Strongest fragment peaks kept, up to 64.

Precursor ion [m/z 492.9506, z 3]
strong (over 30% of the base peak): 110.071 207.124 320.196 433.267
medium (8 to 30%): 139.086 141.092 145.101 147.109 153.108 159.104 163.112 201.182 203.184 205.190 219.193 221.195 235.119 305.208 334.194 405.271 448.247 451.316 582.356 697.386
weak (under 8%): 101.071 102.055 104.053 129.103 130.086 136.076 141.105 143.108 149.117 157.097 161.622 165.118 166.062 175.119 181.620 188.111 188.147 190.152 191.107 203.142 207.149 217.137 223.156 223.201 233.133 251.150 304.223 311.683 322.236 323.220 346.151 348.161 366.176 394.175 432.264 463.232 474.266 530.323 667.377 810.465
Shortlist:
1. [iTRAQ8plex]-QPHLDMK[iTRAQ8plex], 99%
Chemical formula: C51[13C]14H109N17[15N]2O17S; Calculated monoisotopic mass: 1475.8380 Da; Intensity explained: 41%; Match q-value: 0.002; Neutral mass: 1475.830 Da; Residues the ladder does not order: none
Ions assigned: {"451.316": "y1 +K[iTRAQ8plex]", "582.356": "y2 +M", "697.386": "y3 +D", "810.465": "y4 +L", "474.266": "y5++ +H", "433.267": "b1 +[iTRAQ8plex]-Q", "530.323": "b2 +P", "667.377": "b3 +H", "334.194": "b3++", "448.247": "b5++ +LD", "405.271": "a1", "366.176": "int(HLD)", "101.071": "immonium Q", "104.053": "immonium M", "110.071": "immonium H"}

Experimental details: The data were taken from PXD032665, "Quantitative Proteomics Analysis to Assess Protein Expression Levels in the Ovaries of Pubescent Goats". organism=Capra hircus. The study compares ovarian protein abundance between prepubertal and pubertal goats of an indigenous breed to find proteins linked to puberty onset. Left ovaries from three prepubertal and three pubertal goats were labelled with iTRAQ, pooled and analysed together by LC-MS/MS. The sample: strain: Anhui white goat; material: ovary; itraq mix: prepubertal and pubertal ovaries. The protease used was trypsin. Instrument | Q Exactive HF.